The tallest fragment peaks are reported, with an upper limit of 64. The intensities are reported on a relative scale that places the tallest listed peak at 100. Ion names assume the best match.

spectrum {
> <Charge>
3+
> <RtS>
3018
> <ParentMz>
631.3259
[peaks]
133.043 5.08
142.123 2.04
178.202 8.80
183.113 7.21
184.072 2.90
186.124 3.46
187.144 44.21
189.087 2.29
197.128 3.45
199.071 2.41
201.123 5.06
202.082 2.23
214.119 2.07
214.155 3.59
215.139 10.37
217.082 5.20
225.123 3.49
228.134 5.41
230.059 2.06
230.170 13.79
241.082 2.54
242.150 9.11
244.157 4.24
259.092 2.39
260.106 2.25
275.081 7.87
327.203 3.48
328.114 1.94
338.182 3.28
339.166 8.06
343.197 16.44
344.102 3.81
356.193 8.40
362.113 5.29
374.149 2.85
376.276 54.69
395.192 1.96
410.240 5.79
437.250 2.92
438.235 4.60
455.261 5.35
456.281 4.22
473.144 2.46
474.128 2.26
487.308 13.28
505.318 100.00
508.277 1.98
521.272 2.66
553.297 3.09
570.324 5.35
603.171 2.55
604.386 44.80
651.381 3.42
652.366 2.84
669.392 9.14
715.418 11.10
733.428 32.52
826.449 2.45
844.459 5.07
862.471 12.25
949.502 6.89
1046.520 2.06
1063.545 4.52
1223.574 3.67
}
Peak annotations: 376.276 [y1 +K(+229.16)] | 505.318 [y2 +E] | 604.386 [y3 +V] | 733.428 [y4 +E] | 862.471 [y5 +E] | 949.502 [y6 +S] | 1063.545 [y7 +N] | 1223.574 [y8 +C(+57.02)] | 215.139 [b2 +TI] | 343.197 [b3 +Q] | 456.281 [b4 +L] | 570.324 [b5 +N] | 669.392 [b6 +V] | 487.308 [y2-H2O] | 244.157 [y2-H2O++] | 715.418 [y4-H2O] | 844.459 [y5-H2O] | 1046.520 [y7-NH3] | 197.128 [b2-H2O] | 553.297 [b5-NH3] | 651.381 [b6-H2O] | 652.366 [b6-NH3] | 187.144 [a2] | 184.072 [internal NS-H2O] | 186.124 [internal NV-CO] | 189.087 [internal SE-CO] | 199.071 [internal SE-H2O] | 202.082 [internal NS] | 214.119 [internal NV] | 214.155 [internal IQ-CO] | 217.082 [internal SE] | 228.134 [internal LN] | 241.082 [internal EE-H2O] | 242.150 [internal IQ] | 259.092 [internal EE] | 260.106 [internal VC(+57.02)] | 275.081 [internal C(+57.02)N] | 327.203 [internal LNV] | 344.102 [internal C(+57.02)NS-H2O] | 356.193 [internal QLN] | 362.113 [internal C(+57.02)NS] | 374.149 [internal NVC(+57.02)] | 455.261 [internal QLNV] | 133.043 [C(cam) immonium] | 230.170 [intact tag]
Interpretation: TIQLNVC(+57.02)NSEEVEK(+229.16)
How sure: near certain
Modified residues: carbamidomethylation on C7 and a TMT 6/10/11-plex tag on K14
Precursor error: -0.1 ppm
Explained intensity: 87%
Cleavages seen: 12 of 13
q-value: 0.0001
Protein: D-beta-hydroxybutyrate dehydrogenase, mitochondrial (Bdh1, Q80XN0)
Species: Mus musculus
Observed mass: 1890.956 Da
Order taken from the database: T1-I2

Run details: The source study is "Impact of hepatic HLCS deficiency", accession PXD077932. Organism(s): Mus musculus. The sample: run type: fraction series; material: liver; genotype: Hlcs floxed; time: 24 h fasted; tmt mix: eGFP-injected control and iCre-injected Hlcs liver knockout; fraction: 11. Peptides were generated by digestion with trypsin. MS/MS on Orbitrap Fusion Lumos, fragmentation by HCD.